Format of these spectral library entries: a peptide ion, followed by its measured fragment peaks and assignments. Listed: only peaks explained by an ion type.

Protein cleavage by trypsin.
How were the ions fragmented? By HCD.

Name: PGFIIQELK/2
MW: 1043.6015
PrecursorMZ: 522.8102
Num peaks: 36
120.081 58 imm(F)
127.087 34 a2
129.103 26 y1-H2O
130.087 22 y1-NH3
147.113 36 y1
155.082 100 b2
177.103 6 int. GF-CO
199.181 8 int. II-CO
205.098 5 int. GF
227.175 4 int. II
233.166 12 int. FI-CO
242.151 14 int. IQ
242.186 5 y2-H2O
258.109 13 int. QE
260.197 28 y2
261.160 8 int. FI
274.156 8 a3
302.150 63 b3
318.182 16 int. GFI
355.235 8 int. IIQ
371.193 19 int. IQE
374.245 4 int. FII
387.241 20 a4
389.242 17 y3
415.234 28 b4
484.276 14 int. IIQE
499.286 11 y4-H2O
500.270 21 y4-NH3
517.299 33 y4
528.320 10 b5
630.384 54 y5
656.379 4 b6
743.469 35 y6
785.420 10 b7
890.538 32 y7
947.558 93 y8
ID confidence: 0.99

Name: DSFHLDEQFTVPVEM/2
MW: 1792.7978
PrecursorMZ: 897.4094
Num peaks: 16
169.134 98 int. VP-CO
197.129 97 int. VP
261.090 100 y2-H2O
279.101 37 y2
326.173 82 int. PVE
475.221 88 y4
487.194 23 b4
600.278 31 b5
715.310 15 b6
844.354 30 b7
972.407 40 b8
1119.452 16 b9
1202.514 71 b10-H2O
1220.508 23 b10
1301.571 42 b11-H2O
1319.583 21 b11
ID confidence: 0.99